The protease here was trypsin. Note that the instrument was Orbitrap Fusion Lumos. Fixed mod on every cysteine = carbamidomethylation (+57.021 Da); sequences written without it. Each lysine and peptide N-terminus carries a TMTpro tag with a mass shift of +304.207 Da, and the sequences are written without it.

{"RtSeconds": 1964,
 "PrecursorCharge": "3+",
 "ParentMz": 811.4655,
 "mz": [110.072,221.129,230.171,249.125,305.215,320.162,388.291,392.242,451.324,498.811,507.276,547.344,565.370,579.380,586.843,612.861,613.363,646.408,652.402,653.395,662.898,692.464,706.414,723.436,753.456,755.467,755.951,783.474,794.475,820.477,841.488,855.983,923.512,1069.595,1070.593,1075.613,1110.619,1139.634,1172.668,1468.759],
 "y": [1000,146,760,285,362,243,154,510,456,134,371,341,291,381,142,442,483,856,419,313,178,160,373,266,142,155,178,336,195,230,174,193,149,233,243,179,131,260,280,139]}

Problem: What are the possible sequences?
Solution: SDGKIDVSVEAASGGK
Confidence in the match: very high

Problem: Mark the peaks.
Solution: 305.22: tag ion, 392.24: b1, 451.32: y1, 498.81: b4++, 507.28: b2, 565.37: y3, 612.86: b6++, 613.36: b6++ isotope, 652.40: y4, 653.40: b7-H2O++, 706.41: y5-NH3, 723.44: y5, 794.48: y6, 923.51: y7

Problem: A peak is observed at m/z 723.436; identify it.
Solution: mz=723.436; ion=y5; description=the last 5 residues (ASGGK), charge 1+

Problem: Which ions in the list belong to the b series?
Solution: b1, b2, b4 and b6.